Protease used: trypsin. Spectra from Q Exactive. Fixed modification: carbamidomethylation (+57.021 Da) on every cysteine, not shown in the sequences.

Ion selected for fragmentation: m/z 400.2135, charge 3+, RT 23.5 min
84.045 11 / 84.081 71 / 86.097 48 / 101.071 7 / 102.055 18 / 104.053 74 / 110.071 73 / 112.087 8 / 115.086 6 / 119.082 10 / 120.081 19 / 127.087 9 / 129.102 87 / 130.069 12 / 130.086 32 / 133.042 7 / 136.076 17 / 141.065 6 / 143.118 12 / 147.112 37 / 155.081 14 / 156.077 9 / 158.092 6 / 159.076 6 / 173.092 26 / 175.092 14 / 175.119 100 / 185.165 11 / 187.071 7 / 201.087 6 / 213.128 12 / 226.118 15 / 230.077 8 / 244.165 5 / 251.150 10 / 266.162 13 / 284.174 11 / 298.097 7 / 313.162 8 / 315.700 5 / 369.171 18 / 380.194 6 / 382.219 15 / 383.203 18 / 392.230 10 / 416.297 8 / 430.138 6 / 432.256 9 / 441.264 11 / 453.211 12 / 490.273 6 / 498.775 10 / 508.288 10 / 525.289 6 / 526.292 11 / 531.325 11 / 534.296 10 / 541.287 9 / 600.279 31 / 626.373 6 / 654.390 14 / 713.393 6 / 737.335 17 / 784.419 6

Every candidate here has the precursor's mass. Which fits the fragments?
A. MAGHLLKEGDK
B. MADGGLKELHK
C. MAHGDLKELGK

B; MADGGLKELHK. How many b and y ions does each candidate match? 3 for A, 7 for B and 3 for C.

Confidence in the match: near certain
Ion assignments: y1-H2O (129.10), imm M (104.05), imm H (110.07), imm K-NH3 (84.08), imm L/I (86.10), y1 (147.11), y1-NH3 (130.09), imm E (102.06), y5 (654.39), a2 (175.09), y2-H2O (266.16), imm E-H2O (84.05), y2 (284.17), y4 (526.29), y8²⁺ (441.26), y9²⁺ (498.78), y4-H2O (508.29), y10²⁺ (534.30), y8-H2O²⁺ (432.26), internal DGG (230.08), internal ELH (380.19), y10-H2O²⁺ (525.29), y9-NH3²⁺ (490.27)